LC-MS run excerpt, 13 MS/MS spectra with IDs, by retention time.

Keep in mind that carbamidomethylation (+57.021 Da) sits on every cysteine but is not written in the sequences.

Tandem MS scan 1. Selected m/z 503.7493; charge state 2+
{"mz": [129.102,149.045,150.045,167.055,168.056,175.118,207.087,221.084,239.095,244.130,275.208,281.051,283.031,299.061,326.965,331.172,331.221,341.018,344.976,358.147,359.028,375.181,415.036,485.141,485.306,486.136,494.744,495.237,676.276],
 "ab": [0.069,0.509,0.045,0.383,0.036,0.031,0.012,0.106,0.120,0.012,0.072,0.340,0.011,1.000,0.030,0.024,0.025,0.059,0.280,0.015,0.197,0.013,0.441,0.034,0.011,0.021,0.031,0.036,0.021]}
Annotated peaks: y1 +R 175.118, y2 +R 331.221, y6++ 375.181, b6 676.276, p-H2O++ 494.744, p-NH3++ 495.237
Proposed peptide: KEESSDRR (confidence 0.90)

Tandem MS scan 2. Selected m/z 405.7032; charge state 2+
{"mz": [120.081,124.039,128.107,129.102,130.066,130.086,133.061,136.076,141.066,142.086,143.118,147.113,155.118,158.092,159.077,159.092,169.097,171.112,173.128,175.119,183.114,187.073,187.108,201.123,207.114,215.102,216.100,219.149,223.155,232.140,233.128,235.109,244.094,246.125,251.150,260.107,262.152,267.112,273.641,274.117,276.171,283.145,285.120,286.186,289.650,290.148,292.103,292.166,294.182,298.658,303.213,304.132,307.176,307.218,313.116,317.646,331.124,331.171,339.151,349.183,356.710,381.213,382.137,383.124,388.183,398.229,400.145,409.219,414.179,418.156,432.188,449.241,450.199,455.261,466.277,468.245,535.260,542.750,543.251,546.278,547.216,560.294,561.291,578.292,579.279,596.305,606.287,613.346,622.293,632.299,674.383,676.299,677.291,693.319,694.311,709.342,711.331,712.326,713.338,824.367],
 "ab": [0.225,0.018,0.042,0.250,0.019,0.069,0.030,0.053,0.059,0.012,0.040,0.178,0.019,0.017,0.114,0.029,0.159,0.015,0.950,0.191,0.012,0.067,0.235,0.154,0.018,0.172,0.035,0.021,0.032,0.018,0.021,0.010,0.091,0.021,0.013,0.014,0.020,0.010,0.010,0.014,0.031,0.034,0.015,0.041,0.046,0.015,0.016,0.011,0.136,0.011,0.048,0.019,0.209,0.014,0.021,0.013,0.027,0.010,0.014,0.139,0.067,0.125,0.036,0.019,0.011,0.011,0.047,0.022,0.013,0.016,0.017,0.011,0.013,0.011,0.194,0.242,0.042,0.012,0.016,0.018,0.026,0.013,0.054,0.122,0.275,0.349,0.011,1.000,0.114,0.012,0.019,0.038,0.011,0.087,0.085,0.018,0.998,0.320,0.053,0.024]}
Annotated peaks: y1 +K 147.113, y2 +F 294.182, y3 +S 381.213, y4 +S 468.245, y5 +Q 596.305, y5++ 298.658, y6 +D 711.331, b2 +VD 215.102, y1-H2O 129.102, y1-NH3 130.086, y2-H2O 276.171, y5-H2O 578.292, y5-NH3 579.279, y5-H2O++ 289.650, y6-H2O 693.319, y6-NH3 694.311, a2 187.108, internal DQS-H2O 313.116, internal DQS 331.124, internal DQSS 418.156, internal QSSF 450.199, imm F 120.081
Proposed peptide: VDQSSFK (confidence 0.99)

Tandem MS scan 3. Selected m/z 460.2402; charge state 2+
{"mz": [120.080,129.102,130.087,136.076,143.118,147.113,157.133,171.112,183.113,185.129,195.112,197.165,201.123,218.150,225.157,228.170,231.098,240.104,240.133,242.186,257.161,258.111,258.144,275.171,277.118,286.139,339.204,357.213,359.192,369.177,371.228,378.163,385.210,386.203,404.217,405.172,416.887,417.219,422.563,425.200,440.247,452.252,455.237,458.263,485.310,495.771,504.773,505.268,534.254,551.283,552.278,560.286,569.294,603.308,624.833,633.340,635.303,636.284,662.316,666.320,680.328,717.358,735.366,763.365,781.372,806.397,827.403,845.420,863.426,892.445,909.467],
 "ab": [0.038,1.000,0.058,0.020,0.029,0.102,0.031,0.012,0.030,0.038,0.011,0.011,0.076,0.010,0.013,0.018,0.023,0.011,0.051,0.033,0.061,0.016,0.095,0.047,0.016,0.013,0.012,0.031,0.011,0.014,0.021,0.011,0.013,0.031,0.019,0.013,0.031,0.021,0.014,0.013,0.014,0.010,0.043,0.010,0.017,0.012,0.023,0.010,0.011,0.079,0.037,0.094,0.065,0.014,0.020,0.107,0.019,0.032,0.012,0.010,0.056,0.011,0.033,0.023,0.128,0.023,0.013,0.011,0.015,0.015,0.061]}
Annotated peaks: y1 +K 147.113, y2 +A 218.150, y6 636.284, y8 +AV 806.397, b2 +LA 185.129, y1-H2O 129.102, y1-NH3 130.087, y2-NH3 201.123, b6-H2O 569.294, a2 157.133
Proposed peptide: LAVTDSDAK (confidence 0.90)

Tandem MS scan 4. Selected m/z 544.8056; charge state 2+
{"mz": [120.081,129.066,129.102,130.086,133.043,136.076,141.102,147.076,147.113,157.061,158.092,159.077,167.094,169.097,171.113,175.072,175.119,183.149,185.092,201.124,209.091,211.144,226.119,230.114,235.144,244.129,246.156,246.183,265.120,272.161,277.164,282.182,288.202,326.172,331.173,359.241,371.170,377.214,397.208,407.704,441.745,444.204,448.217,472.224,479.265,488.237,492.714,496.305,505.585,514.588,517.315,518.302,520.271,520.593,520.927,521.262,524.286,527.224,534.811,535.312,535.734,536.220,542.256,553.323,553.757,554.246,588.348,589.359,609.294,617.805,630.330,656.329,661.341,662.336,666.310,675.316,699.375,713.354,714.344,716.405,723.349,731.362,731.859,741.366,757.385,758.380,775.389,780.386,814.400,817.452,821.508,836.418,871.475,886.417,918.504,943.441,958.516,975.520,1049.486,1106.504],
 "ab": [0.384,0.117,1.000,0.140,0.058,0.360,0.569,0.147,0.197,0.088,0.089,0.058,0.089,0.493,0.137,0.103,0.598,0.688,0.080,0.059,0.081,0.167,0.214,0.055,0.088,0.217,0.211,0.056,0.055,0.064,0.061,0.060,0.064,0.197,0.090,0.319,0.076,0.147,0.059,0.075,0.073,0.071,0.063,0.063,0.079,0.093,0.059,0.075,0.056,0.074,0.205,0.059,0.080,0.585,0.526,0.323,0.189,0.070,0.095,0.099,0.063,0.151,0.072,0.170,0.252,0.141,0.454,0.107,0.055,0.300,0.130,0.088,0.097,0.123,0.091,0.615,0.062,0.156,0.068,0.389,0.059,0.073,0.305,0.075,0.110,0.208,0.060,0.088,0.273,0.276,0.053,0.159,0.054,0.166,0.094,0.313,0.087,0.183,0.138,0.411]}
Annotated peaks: y1 +R 175.119, y2 +L 288.202, y4 +TQ 517.315, y5 +A 588.348, y6 +Q 716.405, y7 +T 817.452, y8 +T 918.504, y9 +G 975.520, b2 +LG 171.113, b3 +T 272.161, y1-NH3 158.092, y6-NH3 699.375, y9-H2O++ 479.265, b7-NH3 656.329
Proposed peptide: LGTTQATQLR (confidence 0.99)

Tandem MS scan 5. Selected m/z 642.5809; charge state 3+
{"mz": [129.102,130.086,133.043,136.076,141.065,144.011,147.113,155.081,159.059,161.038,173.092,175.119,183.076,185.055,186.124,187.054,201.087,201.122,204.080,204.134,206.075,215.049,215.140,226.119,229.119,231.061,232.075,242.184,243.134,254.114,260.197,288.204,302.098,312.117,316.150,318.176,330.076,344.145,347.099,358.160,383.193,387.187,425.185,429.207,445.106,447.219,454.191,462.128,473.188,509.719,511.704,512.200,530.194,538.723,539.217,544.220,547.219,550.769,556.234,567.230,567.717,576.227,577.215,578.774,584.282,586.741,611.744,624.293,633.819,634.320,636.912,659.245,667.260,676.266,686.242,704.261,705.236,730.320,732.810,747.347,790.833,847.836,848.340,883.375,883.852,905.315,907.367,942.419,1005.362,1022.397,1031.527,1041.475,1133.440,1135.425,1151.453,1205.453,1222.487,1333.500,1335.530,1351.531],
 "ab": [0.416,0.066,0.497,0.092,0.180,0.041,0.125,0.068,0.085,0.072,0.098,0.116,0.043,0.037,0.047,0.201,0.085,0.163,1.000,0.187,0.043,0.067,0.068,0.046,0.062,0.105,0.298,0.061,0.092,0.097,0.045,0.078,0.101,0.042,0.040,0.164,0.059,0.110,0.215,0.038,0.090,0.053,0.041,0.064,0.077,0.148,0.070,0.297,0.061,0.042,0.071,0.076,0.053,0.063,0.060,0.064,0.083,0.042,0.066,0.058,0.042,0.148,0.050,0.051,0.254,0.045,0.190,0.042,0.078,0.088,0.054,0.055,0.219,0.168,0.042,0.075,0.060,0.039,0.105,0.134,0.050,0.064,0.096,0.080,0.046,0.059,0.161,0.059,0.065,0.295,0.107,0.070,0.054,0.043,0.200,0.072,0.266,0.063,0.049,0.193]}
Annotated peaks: y1 +K 147.113, y2 +G 204.134, y3 +N 318.176, y4 +E 447.219, y5 +H 584.282, y6 +Y 747.347, y7 +C 907.367, y7++ 454.191, y8 +D 1022.397, y8++ 511.704, y9 +E 1151.453, y9++ 576.227, y10 +A 1222.487, y10++ 611.744, y11 +E 1351.531, y11++ 676.266, y12++ +I 732.810, y14++ +DD 847.836, b2 +CA 232.075, b3 +D 347.099, b4 +D 462.128, b6 +IE 704.261, y1-H2O 129.102, y1-NH3 130.086, y2-H2O 186.124, y4-H2O 429.207, y6-NH3 730.320, y8-NH3 1005.362, y9-H2O 1133.440, y9-H2O++ 567.230, y9-NH3++ 567.717, y10-NH3 1205.453, y11-H2O 1333.500, y11-H2O++ 667.260, b6-H2O 686.242, a1 133.043, a2 204.080, p-NH3+++ 636.912, internal EA-CO 173.092, internal EA-H2O 183.076, internal EA 201.087, internal DI-CO 201.122, internal IE-CO 215.140, internal DI 229.119, internal DD 231.061, internal IE 243.134, internal ADD 302.098, internal DDI 344.145, internal DIE 358.160, internal DDIE 473.188, internal YHEN 544.220, imm Y 136.076, y8++ isotope 512.200, y14++ isotope 848.340
Proposed peptide: CADDIEAEDCYHENGK (confidence 0.99)

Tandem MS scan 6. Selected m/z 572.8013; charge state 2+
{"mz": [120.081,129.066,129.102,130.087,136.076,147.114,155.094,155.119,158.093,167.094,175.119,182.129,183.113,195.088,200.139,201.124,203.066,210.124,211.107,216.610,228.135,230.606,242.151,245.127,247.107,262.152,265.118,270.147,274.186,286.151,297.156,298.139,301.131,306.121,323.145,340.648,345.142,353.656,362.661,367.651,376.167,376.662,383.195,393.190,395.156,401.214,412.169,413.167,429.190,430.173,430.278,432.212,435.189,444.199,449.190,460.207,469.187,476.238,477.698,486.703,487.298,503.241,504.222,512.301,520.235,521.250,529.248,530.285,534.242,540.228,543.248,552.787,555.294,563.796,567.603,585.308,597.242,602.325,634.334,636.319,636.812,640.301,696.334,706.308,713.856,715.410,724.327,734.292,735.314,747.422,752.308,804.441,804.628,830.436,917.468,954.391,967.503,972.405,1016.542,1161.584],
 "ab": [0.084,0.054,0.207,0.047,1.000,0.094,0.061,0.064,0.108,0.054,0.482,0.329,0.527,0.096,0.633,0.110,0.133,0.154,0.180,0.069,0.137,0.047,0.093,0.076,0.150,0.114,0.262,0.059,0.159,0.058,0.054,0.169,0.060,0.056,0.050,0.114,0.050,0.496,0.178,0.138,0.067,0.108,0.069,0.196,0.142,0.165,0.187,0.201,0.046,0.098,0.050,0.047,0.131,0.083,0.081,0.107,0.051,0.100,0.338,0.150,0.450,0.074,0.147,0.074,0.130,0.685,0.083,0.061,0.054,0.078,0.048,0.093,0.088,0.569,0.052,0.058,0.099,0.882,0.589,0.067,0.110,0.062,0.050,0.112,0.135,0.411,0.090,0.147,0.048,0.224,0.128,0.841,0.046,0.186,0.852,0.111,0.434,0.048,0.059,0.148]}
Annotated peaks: y1 +R 175.119, y2 +V 274.186, y4 +GV 430.278, y5 +G 487.298, y6 +D 602.325, y7 +L 715.410, y8 +D 830.436, y9 +S 917.468, y10 +V 1016.542, b2 +QV 228.135, y1-NH3 158.093, b2-H2O 210.124, b2-NH3 211.107, b3-H2O 297.156, b3-NH3 298.139, b4-NH3 413.167, a2 200.139, p-H2O++ 563.796
Proposed peptide: QVSDLDGGVVR (confidence 0.99)

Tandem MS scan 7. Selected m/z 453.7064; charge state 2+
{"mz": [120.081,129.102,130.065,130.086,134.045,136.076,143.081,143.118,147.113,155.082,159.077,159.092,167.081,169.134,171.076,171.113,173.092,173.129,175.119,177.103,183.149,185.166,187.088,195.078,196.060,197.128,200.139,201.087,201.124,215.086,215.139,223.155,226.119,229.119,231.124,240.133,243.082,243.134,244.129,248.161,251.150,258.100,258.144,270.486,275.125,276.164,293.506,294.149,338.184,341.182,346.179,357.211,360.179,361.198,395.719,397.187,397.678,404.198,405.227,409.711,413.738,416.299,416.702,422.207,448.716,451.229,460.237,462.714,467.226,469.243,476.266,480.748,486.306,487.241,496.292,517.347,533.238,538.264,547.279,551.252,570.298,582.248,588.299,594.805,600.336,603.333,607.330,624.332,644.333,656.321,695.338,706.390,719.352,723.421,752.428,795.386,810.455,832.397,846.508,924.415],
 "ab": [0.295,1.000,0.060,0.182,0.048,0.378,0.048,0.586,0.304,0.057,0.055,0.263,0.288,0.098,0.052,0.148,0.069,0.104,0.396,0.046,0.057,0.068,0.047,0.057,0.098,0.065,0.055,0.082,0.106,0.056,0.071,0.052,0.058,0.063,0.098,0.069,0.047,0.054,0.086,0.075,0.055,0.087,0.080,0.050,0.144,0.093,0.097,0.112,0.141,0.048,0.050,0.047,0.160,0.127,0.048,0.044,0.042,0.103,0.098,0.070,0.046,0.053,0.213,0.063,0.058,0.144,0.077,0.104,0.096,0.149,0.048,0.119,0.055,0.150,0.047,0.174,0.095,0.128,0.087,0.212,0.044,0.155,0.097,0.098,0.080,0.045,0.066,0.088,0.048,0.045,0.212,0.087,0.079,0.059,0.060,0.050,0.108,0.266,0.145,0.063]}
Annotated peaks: y1 +K 147.113, y2 +M[Oxidation] 294.149, y3 +Q 422.207, y4 +E 551.252, y6 +MI 795.386, b2 +[Gln->pyro-Glu]-QM 243.082, y1-H2O 129.102, y1-NH3 130.086, y3-H2O 404.198, y4-H2O 533.238, y5-CH4SO 600.336, a2 215.086
Proposed peptide: [Gln->pyro-Glu]-QMIEQM[Oxidation]K (confidence 0.90)

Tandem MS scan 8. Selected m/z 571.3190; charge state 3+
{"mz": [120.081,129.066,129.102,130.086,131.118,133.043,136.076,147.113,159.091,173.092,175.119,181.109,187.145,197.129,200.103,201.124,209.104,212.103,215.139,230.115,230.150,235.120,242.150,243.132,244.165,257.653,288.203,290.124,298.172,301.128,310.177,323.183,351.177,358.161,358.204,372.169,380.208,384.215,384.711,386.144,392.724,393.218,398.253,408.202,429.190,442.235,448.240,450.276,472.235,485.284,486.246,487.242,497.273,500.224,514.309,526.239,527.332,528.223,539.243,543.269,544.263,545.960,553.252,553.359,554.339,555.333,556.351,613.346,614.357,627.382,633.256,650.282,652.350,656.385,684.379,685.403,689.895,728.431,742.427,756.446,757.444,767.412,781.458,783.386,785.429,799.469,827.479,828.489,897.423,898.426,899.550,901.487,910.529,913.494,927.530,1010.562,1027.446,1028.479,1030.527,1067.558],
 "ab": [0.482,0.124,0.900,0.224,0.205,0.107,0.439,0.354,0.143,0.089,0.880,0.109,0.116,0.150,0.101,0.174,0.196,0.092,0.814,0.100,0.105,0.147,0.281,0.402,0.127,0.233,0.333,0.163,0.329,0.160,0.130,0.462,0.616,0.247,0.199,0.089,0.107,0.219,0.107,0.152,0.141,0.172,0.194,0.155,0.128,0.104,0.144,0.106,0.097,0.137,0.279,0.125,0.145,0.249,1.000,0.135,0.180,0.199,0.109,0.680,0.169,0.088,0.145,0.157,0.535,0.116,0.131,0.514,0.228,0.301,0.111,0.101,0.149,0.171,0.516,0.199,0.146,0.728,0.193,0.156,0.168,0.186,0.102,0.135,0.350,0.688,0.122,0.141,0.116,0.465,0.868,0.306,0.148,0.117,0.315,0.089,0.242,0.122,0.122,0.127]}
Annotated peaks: y1 +R 175.119, y2 +L 288.203, y4++ +PE 257.653, y5 +L 627.382, y6 +T 728.431, y7 +A 799.469, y8 +Q 927.530, b3 +RQL 398.253, b4 +S 485.284, b5 +Q 613.346, b6 +A 684.379, b7 +T 785.429, b7++ 393.218, b8 +Q 913.494, y4-NH3 497.273, y7-H2O 781.458, y9-H2O 1010.562, b5-H2O++ 298.172, b7-H2O 767.412, b7-H2O++ 384.215, b8-H2O++ 448.240, b10-H2O 1067.558, a6 656.385
Proposed peptide: RQLSQATQATLPELR (confidence 0.99)

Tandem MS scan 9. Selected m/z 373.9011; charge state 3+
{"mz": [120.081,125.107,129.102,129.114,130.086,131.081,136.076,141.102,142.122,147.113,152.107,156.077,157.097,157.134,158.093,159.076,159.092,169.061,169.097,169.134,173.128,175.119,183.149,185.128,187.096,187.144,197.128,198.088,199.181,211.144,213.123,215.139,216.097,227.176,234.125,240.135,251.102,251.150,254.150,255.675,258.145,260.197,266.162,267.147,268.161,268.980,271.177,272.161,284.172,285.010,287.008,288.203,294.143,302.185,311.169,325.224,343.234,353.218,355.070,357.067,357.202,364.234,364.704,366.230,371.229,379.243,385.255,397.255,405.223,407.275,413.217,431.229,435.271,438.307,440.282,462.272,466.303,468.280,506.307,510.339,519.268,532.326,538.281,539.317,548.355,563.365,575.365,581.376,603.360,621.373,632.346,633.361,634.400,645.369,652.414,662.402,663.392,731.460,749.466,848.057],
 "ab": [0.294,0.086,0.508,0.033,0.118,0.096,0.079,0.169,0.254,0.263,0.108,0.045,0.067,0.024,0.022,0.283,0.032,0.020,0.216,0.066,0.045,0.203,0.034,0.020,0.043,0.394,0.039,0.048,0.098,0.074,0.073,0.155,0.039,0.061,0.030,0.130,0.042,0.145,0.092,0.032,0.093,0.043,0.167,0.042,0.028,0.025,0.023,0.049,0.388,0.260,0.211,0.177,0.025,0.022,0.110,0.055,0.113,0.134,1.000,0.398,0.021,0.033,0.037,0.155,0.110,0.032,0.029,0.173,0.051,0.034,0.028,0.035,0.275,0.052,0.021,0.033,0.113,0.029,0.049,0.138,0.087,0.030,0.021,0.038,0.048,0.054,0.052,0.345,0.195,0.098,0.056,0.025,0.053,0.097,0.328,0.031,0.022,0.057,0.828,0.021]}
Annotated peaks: y1 +K 147.113, y2 +H 284.172, y3 +L 397.255, y4 +L 510.339, y4++ 255.675, y5 +A 581.376, y6 +A 652.414, y7 +P 749.466, b2 +LT 215.139, b3 +G 272.161, b4 +V 371.229, b5 +P 468.280, b6 +A 539.317, y1-H2O 129.102, y1-NH3 130.086, y2-H2O 266.162, y2-NH3 267.147, y3-H2O 379.243, b2-H2O 197.128, b3-H2O 254.150, b4-H2O 353.218, a2 187.144, a4 343.234, internal PAA 240.135, internal TGV 258.145, internal LLH 364.234, internal ALLH 435.271, internal PAALL 466.303, internal PAALLH 603.360
Proposed peptide: LTGVPAALLHK (confidence 0.99)

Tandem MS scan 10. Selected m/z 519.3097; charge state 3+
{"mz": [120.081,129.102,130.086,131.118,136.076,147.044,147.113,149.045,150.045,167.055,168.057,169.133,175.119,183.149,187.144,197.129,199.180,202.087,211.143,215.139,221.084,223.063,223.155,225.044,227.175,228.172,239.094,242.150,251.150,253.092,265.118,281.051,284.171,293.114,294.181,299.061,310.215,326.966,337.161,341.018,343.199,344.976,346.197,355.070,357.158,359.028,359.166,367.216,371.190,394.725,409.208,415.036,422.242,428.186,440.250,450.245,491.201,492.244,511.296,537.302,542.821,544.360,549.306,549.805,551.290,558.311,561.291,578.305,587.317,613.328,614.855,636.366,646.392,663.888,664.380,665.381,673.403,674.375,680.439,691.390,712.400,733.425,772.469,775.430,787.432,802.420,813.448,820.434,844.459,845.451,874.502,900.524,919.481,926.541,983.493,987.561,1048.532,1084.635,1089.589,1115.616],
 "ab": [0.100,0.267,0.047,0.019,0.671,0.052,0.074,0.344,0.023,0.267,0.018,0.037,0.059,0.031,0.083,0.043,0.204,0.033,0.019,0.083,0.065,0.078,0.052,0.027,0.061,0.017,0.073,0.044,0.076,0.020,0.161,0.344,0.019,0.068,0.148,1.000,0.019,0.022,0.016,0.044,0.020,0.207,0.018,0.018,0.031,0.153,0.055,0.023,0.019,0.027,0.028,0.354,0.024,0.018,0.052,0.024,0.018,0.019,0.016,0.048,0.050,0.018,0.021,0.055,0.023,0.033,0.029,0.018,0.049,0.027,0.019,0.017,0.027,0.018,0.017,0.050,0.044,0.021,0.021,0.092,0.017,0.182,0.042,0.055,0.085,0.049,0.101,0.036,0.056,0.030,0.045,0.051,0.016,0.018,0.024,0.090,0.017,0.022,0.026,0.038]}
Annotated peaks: y1 +R 175.119, y4 +QLK 544.360, y5 +E 673.403, y6 +V 772.469, y7 +Q 900.524, y8 +S 987.561, y9 +Q 1115.616, y9++ 558.311, y10++ +L 614.855, y11++ +T 665.381, b2 +II 227.175, y9-H2O++ 549.306, y9-NH3++ 549.805, b3-H2O 310.215, a2 199.180
Proposed peptide: IITLQSQVEQLKR (confidence 0.90)
Looks chimeric with: VKLEPIVEELRTK, charge 3, m/z 518.65; its peaks: y1 147.113, b2 228.172, y5 646.392, b6 680.439, y6 775.430, y7 874.502, y9 1084.635

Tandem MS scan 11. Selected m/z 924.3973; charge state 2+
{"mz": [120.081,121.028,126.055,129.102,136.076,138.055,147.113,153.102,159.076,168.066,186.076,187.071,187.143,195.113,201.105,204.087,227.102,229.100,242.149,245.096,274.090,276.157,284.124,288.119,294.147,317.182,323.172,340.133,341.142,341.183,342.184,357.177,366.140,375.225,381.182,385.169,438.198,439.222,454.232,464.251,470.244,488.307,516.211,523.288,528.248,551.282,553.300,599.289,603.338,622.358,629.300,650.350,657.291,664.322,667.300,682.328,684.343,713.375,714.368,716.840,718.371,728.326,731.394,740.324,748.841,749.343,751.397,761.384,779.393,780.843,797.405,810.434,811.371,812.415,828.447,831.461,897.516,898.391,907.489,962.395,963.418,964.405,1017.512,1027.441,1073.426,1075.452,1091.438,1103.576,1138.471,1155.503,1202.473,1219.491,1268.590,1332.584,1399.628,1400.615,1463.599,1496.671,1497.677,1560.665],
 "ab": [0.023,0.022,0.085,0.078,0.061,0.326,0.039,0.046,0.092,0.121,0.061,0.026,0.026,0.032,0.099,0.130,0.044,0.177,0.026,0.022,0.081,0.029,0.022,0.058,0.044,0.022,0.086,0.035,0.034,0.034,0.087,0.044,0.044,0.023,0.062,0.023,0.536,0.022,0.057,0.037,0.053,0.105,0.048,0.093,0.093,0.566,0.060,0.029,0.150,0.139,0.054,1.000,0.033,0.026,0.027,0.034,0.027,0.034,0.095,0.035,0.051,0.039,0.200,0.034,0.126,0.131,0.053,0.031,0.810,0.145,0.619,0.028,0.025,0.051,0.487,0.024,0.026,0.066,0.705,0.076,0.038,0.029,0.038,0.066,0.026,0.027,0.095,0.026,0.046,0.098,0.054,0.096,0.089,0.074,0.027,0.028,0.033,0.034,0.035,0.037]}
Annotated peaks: y1 +K 147.113, y2 +M[Oxidation] 294.147, y3 +S 381.182, y4 +F 528.248, y5 +E 657.291, y6 +A 728.326, y8 +SM[Oxidation] 962.395, y9 +E 1091.438, y10 +Q 1219.491, y11 +L 1332.584, y13 +PM 1560.665, y13++ 780.843, b2 +TG 159.076, b3 +E 288.119, b4 +P 385.169, b5 +M 516.211, b6 +L 629.300, y1-H2O 129.102, y3-CH4SO 317.182, y4-CH4SO 464.251, y8-CH4SO 898.391, y9-CH4SO 1027.441, y9-H2O 1073.426, y10-CH4SO 1155.503, y10-NH3 1202.473, y11-CH4SO 1268.590, y12-CH4SO 1399.628, y13-CH4SO 1496.671, y13-CH4SO++ 748.841, b7-NH3 740.324, a4 357.177, imm F 120.081, y13-CH4SO++ isotope 749.343, y13-CH4SO isotope 1497.677
Proposed peptide: TGEPMLQESM[Oxidation]AEFSM[Oxidation]K (confidence 0.90)

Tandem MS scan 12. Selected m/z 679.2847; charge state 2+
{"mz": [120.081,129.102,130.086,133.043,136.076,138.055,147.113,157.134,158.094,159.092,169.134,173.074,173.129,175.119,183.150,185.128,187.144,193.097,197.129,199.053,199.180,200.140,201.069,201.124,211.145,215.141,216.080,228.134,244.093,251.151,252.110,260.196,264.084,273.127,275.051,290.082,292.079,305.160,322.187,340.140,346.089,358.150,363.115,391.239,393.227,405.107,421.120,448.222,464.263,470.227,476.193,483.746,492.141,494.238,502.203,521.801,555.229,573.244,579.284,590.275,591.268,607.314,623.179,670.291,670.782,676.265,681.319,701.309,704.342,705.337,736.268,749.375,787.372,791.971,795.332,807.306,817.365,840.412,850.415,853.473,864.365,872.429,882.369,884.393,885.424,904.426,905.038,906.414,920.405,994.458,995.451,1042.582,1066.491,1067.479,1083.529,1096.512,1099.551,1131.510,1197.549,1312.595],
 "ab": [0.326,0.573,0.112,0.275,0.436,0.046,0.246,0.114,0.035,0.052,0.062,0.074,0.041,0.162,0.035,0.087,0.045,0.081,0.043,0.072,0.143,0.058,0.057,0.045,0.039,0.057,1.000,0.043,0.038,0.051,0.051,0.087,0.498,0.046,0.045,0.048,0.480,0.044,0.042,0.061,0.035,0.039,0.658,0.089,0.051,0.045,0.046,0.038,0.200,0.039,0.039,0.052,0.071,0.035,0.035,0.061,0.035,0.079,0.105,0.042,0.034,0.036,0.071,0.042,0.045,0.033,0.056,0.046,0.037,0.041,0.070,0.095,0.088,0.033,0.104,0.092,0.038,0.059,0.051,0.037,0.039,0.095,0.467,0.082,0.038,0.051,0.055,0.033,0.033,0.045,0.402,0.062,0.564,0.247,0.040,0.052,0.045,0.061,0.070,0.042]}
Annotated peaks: y1 +K 147.113, y2 +L 260.196, y3 +M 391.239, y6 +DCE 795.332, y7 +S 882.369, y8 +L 995.451, y9 +A 1066.491, b2 +CM 292.079, b3 +A 363.115, b4 +L 476.193, y1-H2O 129.102, y1-NH3 130.086, y7-H2O 864.365, a1 133.043, a2 264.084, internal DCE 405.107, internal CEM 421.120, internal SDCE 492.141
Proposed peptide: CMALSDCEMLK (confidence 0.99)

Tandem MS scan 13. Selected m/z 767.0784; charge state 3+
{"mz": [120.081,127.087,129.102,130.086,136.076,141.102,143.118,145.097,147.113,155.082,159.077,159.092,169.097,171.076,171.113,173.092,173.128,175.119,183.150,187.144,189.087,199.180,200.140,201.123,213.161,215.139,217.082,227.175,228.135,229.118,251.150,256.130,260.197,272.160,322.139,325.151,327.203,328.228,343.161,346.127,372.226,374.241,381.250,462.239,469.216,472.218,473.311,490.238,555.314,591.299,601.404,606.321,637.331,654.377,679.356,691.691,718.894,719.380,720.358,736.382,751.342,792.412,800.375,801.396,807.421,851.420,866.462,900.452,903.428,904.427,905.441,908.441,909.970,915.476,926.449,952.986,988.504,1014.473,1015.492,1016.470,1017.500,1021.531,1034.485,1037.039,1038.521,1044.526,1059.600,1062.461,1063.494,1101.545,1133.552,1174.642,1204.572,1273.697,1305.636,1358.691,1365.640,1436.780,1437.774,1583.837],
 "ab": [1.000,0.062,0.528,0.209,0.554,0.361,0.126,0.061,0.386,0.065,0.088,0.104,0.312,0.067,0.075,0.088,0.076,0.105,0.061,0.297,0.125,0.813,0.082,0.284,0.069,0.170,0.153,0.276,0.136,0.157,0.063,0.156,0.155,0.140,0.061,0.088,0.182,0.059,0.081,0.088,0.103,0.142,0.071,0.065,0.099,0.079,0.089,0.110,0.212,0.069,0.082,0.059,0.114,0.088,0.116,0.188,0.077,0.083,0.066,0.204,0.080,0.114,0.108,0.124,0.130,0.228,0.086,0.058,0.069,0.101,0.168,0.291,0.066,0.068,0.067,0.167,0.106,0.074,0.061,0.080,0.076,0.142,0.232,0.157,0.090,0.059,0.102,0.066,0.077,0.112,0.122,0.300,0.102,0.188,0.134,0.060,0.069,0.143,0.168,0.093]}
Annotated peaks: y1 +K 147.113, y2 +I 260.197, y3 +N 374.241, y4 +V 473.311, y5 +K 601.404, y9 1059.600, y10 +D 1174.642, y11 +V 1273.697, y12 +Y 1436.780, y12++ 718.894, y13 +F 1583.837, y13++ 792.412, y16++ +SSF 952.986, y17++ +A 988.504, y18++ +P 1037.039, y18+++ 691.691, b2 +LI 227.175, y1-H2O 129.102, y1-NH3 130.086, y15-H2O++ 900.452, b16-NH3++ 905.441, a2 199.180, internal PAS 256.130, internal SSF 322.139, internal VNI 327.203, internal PASS 343.161, internal SEE 346.127, imm F 120.081, imm Y 136.076, y12 isotope 1437.774
Proposed peptide: LIPASSFFYVDSEELKVNIK (confidence 0.99)

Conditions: Organism: Dicentrarchus labrax. Conditions of this sample: material: blood serum. Digestion: trypsin. Instrument of acquisition: Orbitrap Exploris 480.